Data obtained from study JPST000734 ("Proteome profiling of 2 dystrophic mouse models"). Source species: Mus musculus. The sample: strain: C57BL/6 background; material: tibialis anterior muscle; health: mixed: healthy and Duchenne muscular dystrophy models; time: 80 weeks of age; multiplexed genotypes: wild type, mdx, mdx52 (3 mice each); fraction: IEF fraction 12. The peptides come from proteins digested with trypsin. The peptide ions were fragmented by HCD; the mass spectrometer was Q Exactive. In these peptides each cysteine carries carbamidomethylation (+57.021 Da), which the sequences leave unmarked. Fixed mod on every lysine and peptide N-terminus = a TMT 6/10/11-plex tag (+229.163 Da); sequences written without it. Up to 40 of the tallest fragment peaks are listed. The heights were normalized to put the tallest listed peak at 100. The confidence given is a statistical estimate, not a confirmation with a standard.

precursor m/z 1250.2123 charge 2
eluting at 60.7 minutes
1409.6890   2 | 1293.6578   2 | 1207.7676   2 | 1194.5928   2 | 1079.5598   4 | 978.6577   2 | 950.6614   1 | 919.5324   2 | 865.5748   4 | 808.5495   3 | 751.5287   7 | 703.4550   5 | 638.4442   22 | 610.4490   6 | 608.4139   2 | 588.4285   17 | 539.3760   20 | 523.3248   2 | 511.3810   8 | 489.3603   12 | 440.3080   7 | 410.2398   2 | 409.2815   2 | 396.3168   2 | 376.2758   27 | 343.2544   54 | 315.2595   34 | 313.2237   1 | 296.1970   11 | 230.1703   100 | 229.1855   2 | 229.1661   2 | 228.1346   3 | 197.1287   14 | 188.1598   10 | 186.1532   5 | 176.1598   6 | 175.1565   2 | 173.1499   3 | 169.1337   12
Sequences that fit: {"LPVVIGGLLDVDCSEDVIK": "99%"}
PTMs: only the fixed ones
Formula: C106[13C]8H193N23[15N]2O34S
Error: +1.2 ppm
Share of listed intensity explained: 90%
Backbone bonds with an ion: 16 of 18
Precursor neutral mass: 2498.410 Da
Annotation:
y1	376.2758
y2	489.3603
y3	588.4285
y4	703.4550
y6	919.5324
y7	1079.5598
y8	1194.5928
y9	1293.6578
b1	343.2544
b2	440.3080
b3	539.3760
b4	638.4442
b5	751.5287
b6	808.5495
b7	865.5748
b8	978.6577
a1	315.2595
a3	511.3810
a4	610.4490
a8	950.6614
internal PV-CO	169.1337
internal PV	197.1287
internal IGG	228.1346
internal PVV	296.1970
internal PVVI	409.2815
internal PVVIGG	523.3248
intact tag	230.1703